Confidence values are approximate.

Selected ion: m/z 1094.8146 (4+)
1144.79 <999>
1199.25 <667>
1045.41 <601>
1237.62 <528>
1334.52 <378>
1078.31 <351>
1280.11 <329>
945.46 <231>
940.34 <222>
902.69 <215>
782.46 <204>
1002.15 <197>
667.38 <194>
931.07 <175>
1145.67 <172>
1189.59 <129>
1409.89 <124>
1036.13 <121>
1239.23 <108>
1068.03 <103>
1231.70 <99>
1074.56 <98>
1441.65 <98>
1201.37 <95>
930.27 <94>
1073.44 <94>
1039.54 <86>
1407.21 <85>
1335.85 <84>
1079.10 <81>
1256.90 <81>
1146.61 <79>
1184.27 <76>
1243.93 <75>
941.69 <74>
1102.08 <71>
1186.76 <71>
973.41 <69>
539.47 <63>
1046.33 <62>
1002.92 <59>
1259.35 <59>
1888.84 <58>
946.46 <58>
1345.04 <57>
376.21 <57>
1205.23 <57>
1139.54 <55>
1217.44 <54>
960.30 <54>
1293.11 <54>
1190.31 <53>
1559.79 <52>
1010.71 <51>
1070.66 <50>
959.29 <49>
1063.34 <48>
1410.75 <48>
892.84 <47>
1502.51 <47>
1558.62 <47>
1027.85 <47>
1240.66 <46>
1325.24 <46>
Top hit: [TMT6plex]-EAINQGMDEELERDEK[TMT6plex]VFLLGEEVAQYDGAYK[TMT6plex]
Match probability: 0.99
Alternatives: -
Mods: a TMT 6/10/11-plex tag on the N-terminus, a TMT 6/10/11-plex tag on K16 and a TMT 6/10/11-plex tag on K32 | Chemical formula: C184[13C]12H306N43[15N]3O64S | Bond coverage: 15 of 31 | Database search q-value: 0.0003 | From protein: Pyruvate dehydrogenase E1 component subunit beta, mitochondrial (Pdhb, Q9D051) | Precursor neutral mass: 4375.229 Da | Residues the ladder does not order: E1-M7, D8-E9, E10-D14, E15-L19, G29-A30
Fragment annotation:
* 376.21 = y1
* 539.47 = y2
* 667.38 = y4
* 782.46 = y5
* 902.69 = b19^3
* 930.27 = y20^3 or b14^2
* 940.34 = b20^3
* 945.46 = y6
* 946.46 = y6 isotope
* 959.29 = b21^3
* 973.41 = b7
* 1002.15 = b22^3
* 1039.54 = b23-H2O^3 or b23-NH3^3
* 1045.41 = b23^3
* 1070.66 = b8-H2O
* 1073.44 = y7
* 1078.31 = b24^3
* 1102.08 = b25^3
* 1144.79 = y8 or b26^3
* 1189.59 = a9
* 1199.25 = b27^3
* 1217.44 = b9
* 1237.62 = b28^3
* 1259.35 = y18^2
* 1280.11 = b30^3
* 1334.52 = b31^3
* 1409.89 = b20^2
* 1441.65 = b11-H2O

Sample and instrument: Organism of origin: Mus musculus. Proteins were cut into peptides with trypsin. Which instrument and fragmentation? LTQ Orbitrap Velos and CID. Fragment m/z values are accurate only to about 0.5.